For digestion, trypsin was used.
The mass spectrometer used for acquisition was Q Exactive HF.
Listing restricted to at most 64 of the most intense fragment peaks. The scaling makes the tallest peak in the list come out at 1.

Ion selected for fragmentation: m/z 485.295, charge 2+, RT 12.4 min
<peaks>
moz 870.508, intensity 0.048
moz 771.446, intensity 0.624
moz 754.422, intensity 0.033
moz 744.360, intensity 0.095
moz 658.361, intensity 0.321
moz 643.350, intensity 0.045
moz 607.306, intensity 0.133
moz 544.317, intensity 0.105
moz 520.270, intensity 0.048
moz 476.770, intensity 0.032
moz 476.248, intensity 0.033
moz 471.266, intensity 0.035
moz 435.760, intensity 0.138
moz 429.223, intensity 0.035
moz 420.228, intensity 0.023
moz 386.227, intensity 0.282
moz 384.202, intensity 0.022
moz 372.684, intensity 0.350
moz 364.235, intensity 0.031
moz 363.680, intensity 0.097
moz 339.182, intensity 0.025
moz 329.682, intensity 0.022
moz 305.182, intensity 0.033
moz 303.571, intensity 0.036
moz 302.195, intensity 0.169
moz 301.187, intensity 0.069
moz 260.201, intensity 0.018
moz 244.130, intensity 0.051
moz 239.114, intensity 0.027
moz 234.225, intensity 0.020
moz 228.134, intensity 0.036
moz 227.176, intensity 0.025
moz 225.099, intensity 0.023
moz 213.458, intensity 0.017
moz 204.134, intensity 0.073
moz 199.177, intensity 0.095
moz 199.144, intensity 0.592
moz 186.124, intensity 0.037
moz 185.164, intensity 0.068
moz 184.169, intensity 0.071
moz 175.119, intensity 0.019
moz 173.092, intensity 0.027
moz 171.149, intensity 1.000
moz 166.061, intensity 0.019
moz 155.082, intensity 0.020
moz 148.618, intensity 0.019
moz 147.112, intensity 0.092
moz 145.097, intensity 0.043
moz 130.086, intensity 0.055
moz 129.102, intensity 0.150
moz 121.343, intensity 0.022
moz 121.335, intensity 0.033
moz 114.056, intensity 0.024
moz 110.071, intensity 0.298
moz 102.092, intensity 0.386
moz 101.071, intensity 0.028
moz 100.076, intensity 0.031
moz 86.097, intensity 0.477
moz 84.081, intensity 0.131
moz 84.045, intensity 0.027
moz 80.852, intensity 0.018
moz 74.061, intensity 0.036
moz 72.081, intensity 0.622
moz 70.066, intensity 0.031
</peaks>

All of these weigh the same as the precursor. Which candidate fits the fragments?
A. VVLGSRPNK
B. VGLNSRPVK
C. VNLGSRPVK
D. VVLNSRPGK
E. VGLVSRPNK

It's D: VVLNSRPGK. Tally of matched b and y ions: 8 for A, 4 for B, 4 for C, 11 for D and 3 for E.

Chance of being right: 99%
Annotated peaks: 147.112 is y1 +K, 204.134 is y2 +G, 301.187 is y3 +P, 544.317 is y5 +SR, 658.361 is y6 +N, 329.682 is y6++, 771.446 is y7 +L, 386.227 is y7++, 870.508 is y8 +V, 435.760 is y8++, 199.144 is b2 +VV, 129.102 is y1-H2O, 130.086 is y1-NH3, 186.124 is y2-H2O, 754.422 is y7-NH3, 171.149 is a2, 155.082 is int. PG, 228.134 is int. LN, 471.266 is int. LNSR, 70.066 is immonium P, 72.081 is immonium V, 84.081 is immonium K-NH3, 86.097 is immonium L/I